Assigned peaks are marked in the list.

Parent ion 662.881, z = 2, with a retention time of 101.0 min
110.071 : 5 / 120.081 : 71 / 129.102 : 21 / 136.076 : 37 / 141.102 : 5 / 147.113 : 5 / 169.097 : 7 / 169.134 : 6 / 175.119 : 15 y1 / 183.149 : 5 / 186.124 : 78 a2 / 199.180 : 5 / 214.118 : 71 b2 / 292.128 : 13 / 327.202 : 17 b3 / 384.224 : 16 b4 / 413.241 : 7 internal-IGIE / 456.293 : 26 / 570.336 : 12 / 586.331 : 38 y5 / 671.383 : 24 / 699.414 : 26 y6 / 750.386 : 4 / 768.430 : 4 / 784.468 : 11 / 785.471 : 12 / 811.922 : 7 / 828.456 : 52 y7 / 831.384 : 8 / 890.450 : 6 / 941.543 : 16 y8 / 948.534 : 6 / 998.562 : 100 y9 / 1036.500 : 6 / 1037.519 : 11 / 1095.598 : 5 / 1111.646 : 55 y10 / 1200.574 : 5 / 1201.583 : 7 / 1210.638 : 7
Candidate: NVIGIELPNVTR
P(correct): 0.99
Modified residues: none | Monoisotopic mass: 1323.7510 Da | Bond coverage: 7 of 11 | Measured neutral mass: 1323.747 Da | Stretches of unproven order: N1-V2, P8-T11
Looks chimeric with: SGFASPVKDFYLTNPIAR, 3+, precursor 661.68. Ions: b3 292.128, y4 456.293, y5 570.336, y6 671.383, y7 784.468

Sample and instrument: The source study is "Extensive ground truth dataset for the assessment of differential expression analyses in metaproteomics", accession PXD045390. Enzymatic digestion was performed using trypsin. Instrument used: Orbitrap Exploris 480. Fragmentation used: HCD.